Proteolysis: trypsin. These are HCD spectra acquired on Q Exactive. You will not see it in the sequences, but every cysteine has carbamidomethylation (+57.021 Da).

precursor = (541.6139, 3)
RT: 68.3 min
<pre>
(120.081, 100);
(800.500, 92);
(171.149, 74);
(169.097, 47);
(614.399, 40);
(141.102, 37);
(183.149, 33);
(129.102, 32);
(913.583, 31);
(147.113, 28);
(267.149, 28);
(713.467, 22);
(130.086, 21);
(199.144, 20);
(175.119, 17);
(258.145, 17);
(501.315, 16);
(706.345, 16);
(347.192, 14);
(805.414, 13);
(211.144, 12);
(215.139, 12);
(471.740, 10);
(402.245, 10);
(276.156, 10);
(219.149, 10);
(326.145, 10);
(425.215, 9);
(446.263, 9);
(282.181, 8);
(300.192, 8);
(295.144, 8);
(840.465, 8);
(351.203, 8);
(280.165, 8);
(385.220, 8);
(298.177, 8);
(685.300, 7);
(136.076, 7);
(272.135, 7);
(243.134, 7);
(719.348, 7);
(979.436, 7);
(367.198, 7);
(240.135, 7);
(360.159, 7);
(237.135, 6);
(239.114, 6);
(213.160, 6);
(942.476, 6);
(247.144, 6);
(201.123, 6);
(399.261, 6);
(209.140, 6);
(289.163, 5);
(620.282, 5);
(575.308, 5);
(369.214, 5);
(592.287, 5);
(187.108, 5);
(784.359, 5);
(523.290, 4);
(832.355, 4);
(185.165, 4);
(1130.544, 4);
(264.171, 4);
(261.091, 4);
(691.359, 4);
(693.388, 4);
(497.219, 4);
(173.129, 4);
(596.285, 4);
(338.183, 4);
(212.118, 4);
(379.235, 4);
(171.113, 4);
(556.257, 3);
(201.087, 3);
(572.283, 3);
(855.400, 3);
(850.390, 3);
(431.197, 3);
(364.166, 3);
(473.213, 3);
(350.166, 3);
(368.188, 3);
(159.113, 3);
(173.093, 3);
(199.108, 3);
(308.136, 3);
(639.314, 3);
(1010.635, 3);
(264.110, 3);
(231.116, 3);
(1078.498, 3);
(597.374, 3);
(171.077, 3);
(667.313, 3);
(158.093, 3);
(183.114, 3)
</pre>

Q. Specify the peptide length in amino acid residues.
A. 14 amino acid residues.

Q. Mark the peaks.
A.
y1 147.113
y2 276.156
y3 347.192
y4 446.263
y5 575.308
y6 706.345
y7 805.414
y8 942.476
y8++ 471.740
y10 1130.544
y11++ 639.314
b2 199.144
y1-H2O 129.102
y1-NH3 130.086
y2-H2O 258.145
a2 171.149
int(STH-H2O) 308.136
int(STH) 326.145
int(THV) 338.183
int(VME) 360.159
int(STHV) 425.215
int(MEVA) 431.197
int(FSTH) 473.213
int(HVME) 497.219
imm(F) 120.081

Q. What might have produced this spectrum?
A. {"VVFFSTHVMEVAEK": 0.99}

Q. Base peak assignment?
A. m/z 120.081 is assigned as imm(F), that is, the immonium ion of phenylalanine.